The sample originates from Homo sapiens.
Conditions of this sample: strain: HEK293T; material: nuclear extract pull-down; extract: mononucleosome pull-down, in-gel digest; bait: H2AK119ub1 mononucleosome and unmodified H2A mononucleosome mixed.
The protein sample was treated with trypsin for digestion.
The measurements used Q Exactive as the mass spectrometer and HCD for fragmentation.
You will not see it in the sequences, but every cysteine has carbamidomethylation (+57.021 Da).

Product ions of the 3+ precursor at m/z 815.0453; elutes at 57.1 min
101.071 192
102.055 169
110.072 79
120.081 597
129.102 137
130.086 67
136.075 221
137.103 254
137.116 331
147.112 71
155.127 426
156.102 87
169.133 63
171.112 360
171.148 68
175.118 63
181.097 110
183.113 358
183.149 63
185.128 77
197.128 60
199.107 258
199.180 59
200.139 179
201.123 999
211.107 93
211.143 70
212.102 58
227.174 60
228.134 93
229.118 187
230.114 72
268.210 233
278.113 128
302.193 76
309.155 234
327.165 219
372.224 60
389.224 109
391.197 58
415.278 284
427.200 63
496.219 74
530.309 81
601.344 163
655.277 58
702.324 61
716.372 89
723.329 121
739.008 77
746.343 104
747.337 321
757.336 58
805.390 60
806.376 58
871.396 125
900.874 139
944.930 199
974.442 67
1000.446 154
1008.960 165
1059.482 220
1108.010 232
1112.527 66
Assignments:
155.127 → y1
268.210 → y2
415.278 → y3
530.309 → y4
601.344 → y5
716.372 → y6
757.336 → y12^2
871.396 → y14^2
944.930 → y15^2
1008.960 → y16^2
1059.482 → y17^2
1108.010 → y18^2
739.008 → y18^3
229.118 → b2
137.116 → y1-H2O
1000.446 → y16-NH3^2
211.107 → b2-H2O
102.055 → a1
201.123 → a2
169.133 → int. VP-CO
171.112 → int. PT-CO
181.097 → int. PT-H2O
197.128 → int. VP
199.107 → int. PT
212.102 → int. TQ-H2O
230.114 → int. TQ
309.155 → int. PTQ-H2O
327.165 → int. PTQ
101.071 → imm(Q)
120.081 → imm(F)
Assignment: EVPTQFLDR(+10)DEEEEDADFLK(+8)
Certainty: 99%
Also possible: nothing close
Formula: C93[13C]12H157N19[15N]6O41 | Calculated monoisotopic mass: 2442.1193 Da | Intensity explained: 64% | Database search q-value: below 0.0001 | Precursor neutral mass: 2442.114 Da | Stretches of unproven order: E1-V2, L7-D8, R9-E14